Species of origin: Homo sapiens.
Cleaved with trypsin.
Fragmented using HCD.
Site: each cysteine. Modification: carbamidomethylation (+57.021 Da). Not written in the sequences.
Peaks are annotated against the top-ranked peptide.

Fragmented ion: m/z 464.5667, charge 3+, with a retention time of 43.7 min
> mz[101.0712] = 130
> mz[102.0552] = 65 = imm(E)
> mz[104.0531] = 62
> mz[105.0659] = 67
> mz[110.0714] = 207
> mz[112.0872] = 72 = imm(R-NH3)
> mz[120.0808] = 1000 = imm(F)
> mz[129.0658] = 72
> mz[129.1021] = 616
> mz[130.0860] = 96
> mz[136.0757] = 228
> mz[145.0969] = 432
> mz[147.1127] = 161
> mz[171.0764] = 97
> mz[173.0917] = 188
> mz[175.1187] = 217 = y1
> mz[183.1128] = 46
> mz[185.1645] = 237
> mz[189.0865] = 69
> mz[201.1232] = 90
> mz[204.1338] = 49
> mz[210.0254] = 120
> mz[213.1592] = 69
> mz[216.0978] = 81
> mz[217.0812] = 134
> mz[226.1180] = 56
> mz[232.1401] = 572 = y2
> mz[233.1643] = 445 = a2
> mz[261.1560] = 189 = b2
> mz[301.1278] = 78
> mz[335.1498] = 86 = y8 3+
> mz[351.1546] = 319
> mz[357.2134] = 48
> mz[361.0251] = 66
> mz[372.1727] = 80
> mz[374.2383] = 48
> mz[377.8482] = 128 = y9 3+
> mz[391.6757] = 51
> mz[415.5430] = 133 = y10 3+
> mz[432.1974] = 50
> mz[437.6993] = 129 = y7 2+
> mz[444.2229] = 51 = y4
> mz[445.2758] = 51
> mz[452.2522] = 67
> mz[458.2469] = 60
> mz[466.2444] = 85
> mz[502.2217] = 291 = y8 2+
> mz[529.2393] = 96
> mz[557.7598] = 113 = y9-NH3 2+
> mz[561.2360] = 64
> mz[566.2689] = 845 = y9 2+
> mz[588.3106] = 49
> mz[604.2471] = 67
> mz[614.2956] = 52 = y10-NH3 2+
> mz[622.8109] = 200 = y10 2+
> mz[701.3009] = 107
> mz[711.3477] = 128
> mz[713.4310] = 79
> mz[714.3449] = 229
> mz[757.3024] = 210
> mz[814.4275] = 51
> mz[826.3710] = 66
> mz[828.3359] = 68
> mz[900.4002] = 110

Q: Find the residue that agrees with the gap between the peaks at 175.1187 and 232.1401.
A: For a gap of 57.0214, the match is glycine (G), with residue mass 57.0215.

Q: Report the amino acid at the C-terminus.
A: R (arginine).

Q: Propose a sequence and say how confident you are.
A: FLKENCRPDGR (prob. 0.99)